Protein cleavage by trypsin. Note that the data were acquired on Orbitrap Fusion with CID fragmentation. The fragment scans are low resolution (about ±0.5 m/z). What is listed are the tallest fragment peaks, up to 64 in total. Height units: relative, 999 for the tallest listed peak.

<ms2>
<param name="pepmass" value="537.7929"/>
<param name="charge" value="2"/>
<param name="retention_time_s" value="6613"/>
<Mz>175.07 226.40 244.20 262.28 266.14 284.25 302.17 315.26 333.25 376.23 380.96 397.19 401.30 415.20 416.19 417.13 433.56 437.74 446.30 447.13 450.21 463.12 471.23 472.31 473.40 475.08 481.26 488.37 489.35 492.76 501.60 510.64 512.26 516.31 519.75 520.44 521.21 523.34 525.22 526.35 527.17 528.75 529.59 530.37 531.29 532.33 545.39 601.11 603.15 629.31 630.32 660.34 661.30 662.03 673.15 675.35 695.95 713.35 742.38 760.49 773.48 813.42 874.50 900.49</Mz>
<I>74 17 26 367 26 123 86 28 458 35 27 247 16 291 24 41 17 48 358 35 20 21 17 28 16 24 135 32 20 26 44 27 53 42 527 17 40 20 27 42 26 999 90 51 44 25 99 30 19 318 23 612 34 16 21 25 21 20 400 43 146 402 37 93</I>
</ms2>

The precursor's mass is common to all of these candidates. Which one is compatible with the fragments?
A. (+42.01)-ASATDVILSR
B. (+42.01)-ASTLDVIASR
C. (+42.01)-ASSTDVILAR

Candidate B, (+42.01)-ASTLDVIASR.

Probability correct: 0.99
Peak assignments:
528.75 parent-18^2
660.34 y6
333.25 y3
813.42 b8
742.38 b7
262.28 y2
446.30 y4
629.31 b6
415.20 b4
397.19 b4-18
773.48 y7
481.26 y9^2
284.25 b3-18
545.39 y5
900.49 b9
302.17 b3
175.07 y1
512.26 b5-18
437.74 y8^2
874.50 y8
447.13 y4+i
661.30 y6+i
315.26 y3-18
244.20 y2-18
416.19 b4+i
630.32 b6+i